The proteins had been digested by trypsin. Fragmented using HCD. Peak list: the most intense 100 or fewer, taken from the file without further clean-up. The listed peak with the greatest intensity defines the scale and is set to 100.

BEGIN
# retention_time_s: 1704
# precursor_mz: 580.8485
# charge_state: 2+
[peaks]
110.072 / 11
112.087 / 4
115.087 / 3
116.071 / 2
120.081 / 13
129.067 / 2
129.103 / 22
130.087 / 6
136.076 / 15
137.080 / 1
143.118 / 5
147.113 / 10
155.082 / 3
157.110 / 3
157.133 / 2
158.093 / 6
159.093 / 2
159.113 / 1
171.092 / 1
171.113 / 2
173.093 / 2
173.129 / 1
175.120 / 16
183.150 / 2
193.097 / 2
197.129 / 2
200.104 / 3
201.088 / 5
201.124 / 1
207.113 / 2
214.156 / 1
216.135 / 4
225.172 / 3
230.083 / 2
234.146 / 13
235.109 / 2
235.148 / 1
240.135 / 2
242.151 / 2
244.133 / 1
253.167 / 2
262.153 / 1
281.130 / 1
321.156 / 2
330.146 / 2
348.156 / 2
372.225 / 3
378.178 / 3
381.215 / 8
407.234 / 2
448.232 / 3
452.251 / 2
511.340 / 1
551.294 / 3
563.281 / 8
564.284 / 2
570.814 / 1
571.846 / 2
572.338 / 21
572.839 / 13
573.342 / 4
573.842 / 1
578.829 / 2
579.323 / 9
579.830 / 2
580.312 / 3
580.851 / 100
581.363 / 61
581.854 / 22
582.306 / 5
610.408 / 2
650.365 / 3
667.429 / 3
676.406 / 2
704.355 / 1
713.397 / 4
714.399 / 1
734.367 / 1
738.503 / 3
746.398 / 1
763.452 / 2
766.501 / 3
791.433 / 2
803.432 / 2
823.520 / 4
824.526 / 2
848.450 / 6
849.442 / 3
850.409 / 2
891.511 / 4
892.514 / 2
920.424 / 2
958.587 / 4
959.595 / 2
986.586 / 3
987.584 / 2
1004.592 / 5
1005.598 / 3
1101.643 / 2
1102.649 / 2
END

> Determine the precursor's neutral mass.
Evaluating 2 × (m/z − 1.00728) gives 1159.682 Da.

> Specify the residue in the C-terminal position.
Arginine, written R.

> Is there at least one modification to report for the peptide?
None.

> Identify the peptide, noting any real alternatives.
RLQLVGVGYR
Match probability: 0.99

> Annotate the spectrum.
112.087 -> imm(R-17), 136.076 -> imm(Y), 137.080 -> imm(Y) 13C, 157.110 -> y(1)-18, 158.093 -> y(1)-17, 175.120 -> y(1), 253.167 -> b(2)-17, 321.156 -> y(2)-17, 378.178 -> y(3)-17, 511.340 -> b(4), 551.294 -> y(5), 571.846 -> precursor-18(2+), 572.338 -> precursor-17(2+), 572.839 -> precursor-17(2+) 13C, 573.342 -> precursor-17(2+) 13C2, 573.842 -> precursor-17(2+) 13C3, 580.851 -> precursor(2+), 610.408 -> b(5), 650.365 -> y(6), 667.429 -> b(6), 738.503 -> a(7), 763.452 -> y(7), 766.501 -> b(7), 823.520 -> b(8), 824.526 -> b(8) 13C, 891.511 -> y(8), 892.514 -> y(8) 13C, 958.587 -> a(9), 959.595 -> a(9) 13C, 986.586 -> b(9), 987.584 -> b(9) 13C, 1004.592 -> y(9), 1005.598 -> y(9) 13C
Further peaks fit a co-eluting peptide: AGALGDTVTVTR, 2+, precursor 580.82. Ions: 129.067 -> b(2), 200.104 -> b(3), 676.406 -> y(6), 791.433 -> y(7), 848.450 -> y(8)